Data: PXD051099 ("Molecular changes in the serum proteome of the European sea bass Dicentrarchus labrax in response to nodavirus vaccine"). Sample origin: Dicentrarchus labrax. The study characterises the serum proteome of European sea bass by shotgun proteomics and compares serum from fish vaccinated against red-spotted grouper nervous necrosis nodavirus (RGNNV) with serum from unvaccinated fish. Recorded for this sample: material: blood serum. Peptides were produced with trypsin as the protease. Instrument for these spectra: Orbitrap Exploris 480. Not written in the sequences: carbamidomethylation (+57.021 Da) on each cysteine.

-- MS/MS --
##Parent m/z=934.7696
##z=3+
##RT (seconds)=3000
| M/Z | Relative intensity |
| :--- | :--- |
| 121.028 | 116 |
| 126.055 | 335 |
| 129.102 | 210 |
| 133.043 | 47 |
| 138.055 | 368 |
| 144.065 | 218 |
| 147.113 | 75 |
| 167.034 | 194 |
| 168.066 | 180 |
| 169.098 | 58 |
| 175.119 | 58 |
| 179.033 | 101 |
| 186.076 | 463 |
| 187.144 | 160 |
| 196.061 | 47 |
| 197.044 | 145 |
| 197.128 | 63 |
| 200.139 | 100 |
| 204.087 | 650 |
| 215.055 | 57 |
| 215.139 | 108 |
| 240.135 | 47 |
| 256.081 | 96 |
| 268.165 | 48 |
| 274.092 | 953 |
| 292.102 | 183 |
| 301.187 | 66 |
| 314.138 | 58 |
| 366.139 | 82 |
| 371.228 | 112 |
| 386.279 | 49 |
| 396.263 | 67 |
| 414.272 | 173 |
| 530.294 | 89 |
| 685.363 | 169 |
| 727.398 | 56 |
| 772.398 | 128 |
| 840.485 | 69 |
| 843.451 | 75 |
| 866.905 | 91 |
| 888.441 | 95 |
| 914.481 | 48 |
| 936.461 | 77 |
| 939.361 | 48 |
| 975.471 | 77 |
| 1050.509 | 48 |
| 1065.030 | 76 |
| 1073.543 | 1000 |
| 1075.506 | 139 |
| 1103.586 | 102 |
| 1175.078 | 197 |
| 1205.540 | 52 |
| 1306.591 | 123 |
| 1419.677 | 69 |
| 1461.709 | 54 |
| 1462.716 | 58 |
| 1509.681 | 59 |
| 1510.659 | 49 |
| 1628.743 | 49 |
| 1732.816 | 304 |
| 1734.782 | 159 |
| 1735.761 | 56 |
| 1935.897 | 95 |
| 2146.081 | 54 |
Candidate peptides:
* AKTLPSEITMCAASPSASPAR plus O-linked sugar of composition HexNAc1Hex1NeuAc1 (+656.228 Da), site not determined - probable
Measured neutral mass: 2801.287 Da
Matched peaks:
- 133.043: C(cam) immonium
- 138.055: HexNAc fragment oxonium
- 144.065: HexNAc fragment oxonium
- 168.066: HexNAc-2H2O oxonium
- 169.098: int. PA
- 175.119: y1
- 186.076: HexNAc-H2O oxonium
- 187.144: int. TL-CO
- 197.128: int. TL-H2O
- 200.139: b2
- 204.087: HexNAc oxonium
- 215.139: int. TL
- 274.092: NeuAc-H2O oxonium
- 292.102: NeuAc oxonium
- 301.187: b3
- 366.139: HexHexNAc oxonium
- 386.279: a4
- 396.263: b4-H2O
- 414.272: b4
- 685.363: y7
- 727.398: b7
- 772.398: y8
- 840.485: b8
- 866.905: y17^2+
- 1073.543: Y0^2+
- 1175.078: Y1^2+
- 1205.540: y12
- 1306.591: y13
- 1419.677: y14
- 1461.709: b14
- 1462.716: b14 isotope
- 1732.816: y17
- 2146.081: Y0